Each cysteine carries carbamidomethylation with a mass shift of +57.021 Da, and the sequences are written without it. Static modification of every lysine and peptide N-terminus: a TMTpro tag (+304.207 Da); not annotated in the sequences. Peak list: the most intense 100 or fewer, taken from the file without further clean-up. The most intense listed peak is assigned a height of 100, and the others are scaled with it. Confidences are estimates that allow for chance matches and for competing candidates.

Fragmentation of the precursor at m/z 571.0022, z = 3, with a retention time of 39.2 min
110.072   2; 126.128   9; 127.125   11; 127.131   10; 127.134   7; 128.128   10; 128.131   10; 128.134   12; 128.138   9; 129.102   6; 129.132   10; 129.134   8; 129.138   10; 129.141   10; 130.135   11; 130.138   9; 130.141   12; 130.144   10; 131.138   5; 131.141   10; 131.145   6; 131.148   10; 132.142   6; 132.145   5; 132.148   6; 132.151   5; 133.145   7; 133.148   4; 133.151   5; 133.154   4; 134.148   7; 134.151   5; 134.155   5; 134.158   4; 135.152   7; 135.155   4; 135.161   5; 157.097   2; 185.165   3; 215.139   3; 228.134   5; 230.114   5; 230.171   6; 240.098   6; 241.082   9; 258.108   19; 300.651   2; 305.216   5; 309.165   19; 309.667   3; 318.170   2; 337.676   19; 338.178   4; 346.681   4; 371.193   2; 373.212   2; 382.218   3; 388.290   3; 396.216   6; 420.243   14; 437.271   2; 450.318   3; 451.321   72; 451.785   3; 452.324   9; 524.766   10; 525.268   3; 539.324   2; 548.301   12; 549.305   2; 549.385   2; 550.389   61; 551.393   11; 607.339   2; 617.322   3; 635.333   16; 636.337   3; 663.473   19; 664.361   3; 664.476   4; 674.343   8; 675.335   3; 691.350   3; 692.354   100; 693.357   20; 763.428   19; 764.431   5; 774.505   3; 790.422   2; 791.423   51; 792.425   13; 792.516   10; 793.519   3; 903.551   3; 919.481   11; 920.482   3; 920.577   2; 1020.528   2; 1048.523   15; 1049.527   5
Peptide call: DQSGVQELVK (prob. 0.99)
Molecular formula: C62[13C]14H129N15[15N]4O24 | Matched intensity: 87% | Bond coverage: 9 of 9 | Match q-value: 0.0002 | Precursor neutral mass: 1709.985 Da
Peak labels:
  126.128 reporter
  127.125 reporter
  127.131 reporter
  127.134 reporter
  128.128 reporter
  128.131 reporter
  128.134 reporter
  128.138 reporter
  129.102 internal GV-CO
  129.132 reporter
  129.134 reporter
  129.138 reporter
  129.141 reporter
  130.135 reporter
  130.138 reporter
  130.141 reporter
  130.144 reporter
  131.138 reporter
  131.141 reporter
  131.145 reporter
  131.148 reporter
  132.142 reporter
  132.145 reporter
  132.148 reporter
  132.151 reporter
  133.145 reporter
  133.148 reporter
  133.151 reporter
  133.154 reporter
  134.148 reporter
  134.151 reporter
  134.155 reporter
  134.158 reporter
  135.152 reporter
  135.155 reporter
  135.161 reporter
  157.097 internal GV
  228.134 internal VQ
  230.114 internal QE-CO
  240.098 internal QE-H2O
  258.108 internal QE
  305.216 intact tag
  371.193 internal QEL
  420.243 b_1
  451.321 y_1
  451.785 y_5-H2O^2
  452.324 y_1 isotope
  548.301 b_2
  549.305 b_2 isotope
  550.389 y_2
  551.393 y_2 isotope
  607.339 a_3
  617.322 b_3-H2O
  635.333 b_3
  636.337 b_3 isotope
  663.473 y_3
  664.361 a_4
  664.476 y_3 isotope
  674.343 b_4-H2O
  692.354 b_4
  693.357 b_4 isotope
  763.428 a_5
  764.431 a_5 isotope
  774.505 y_4-H2O
  791.423 b_5
  792.425 b_5 isotope
  792.516 y_4
  793.519 y_4 isotope
  903.551 y_5-NH3
  919.481 b_6
  920.482 b_6 isotope
  920.577 y_5
  1020.528 a_7
  1048.523 b_7
  1049.527 b_7 isotope

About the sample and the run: Taxon: Homo sapiens. Conditions of this sample: material: cells. Proteolysis was carried out with trypsin. Fragmentation | HCD.